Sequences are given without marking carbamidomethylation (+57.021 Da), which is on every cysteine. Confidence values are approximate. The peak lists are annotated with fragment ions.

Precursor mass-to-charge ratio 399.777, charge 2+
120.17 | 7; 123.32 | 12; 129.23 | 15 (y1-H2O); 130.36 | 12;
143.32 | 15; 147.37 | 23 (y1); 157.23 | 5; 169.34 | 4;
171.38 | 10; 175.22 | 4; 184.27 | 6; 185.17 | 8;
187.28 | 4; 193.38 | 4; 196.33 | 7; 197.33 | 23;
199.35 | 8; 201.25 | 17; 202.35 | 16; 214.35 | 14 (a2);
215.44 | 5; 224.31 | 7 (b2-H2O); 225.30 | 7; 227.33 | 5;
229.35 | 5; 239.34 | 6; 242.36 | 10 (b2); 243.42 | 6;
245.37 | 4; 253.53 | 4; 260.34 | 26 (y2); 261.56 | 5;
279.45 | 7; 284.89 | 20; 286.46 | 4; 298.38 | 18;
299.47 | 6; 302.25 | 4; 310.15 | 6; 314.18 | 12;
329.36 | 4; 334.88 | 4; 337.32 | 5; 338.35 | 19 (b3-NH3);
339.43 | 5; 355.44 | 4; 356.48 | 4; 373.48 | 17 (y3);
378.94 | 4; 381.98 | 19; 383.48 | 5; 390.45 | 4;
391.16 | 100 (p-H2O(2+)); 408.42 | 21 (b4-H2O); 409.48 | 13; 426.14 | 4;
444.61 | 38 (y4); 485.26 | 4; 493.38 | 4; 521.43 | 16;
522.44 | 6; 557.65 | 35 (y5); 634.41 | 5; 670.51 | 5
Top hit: QLLAILK
Estimated confidence: secure
Runners-up: none
Modified residues: none
Formula: C38H71N9O9
Theoretical neutral mass: 797.5375 Da
Intensity explained: 45%
Residues whose order the peaks leave open: Q1-L2

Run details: Species in the dataset: Homo sapiens and Mus musculus. Sample conditions: genotype: Abca4-/-Rdh8-/- double knockout; material: retina. Enzyme used for proteolysis: trypsin. The instrument was Orbitrap Fusion Lumos, and the fragmentation method was HCD. Low-resolution MS/MS; allow 0.5 m/z on fragment masses.